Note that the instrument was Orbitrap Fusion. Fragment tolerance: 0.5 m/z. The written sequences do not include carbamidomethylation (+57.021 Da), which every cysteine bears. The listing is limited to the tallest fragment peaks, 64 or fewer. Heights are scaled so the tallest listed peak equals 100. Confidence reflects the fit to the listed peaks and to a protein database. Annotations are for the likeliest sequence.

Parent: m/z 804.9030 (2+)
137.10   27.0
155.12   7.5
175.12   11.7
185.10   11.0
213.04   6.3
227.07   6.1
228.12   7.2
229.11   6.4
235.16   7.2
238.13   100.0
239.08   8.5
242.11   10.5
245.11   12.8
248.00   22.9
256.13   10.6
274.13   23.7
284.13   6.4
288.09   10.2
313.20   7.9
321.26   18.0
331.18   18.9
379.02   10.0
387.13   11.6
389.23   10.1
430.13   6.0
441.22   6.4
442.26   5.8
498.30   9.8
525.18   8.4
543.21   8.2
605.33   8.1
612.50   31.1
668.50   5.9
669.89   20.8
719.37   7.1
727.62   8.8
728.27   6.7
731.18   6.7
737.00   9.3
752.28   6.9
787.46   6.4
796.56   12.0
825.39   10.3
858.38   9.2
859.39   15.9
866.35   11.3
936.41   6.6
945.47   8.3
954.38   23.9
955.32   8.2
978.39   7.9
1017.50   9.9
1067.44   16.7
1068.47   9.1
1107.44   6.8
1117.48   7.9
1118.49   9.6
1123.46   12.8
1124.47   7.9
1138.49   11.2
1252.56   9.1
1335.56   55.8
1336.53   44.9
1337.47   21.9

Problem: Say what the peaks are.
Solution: 137.10 [y1-H2O], 155.12 [y1], 242.11 [y2], 256.13 [b2-H2O], 274.13 [b2], 389.23 [y3], 605.33 [y5], 668.50 [y12^2+], 737.00 [y13^2+], 752.28 [y6], 866.35 [y7], 1123.46 [y10], 1124.47 [y10 M+1], 1335.56 [y12], 1336.53 [y12 M+1]

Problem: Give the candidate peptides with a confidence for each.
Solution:
1. K[+8.0142]HPDASVNFSEFSK[+8.0142] (99%)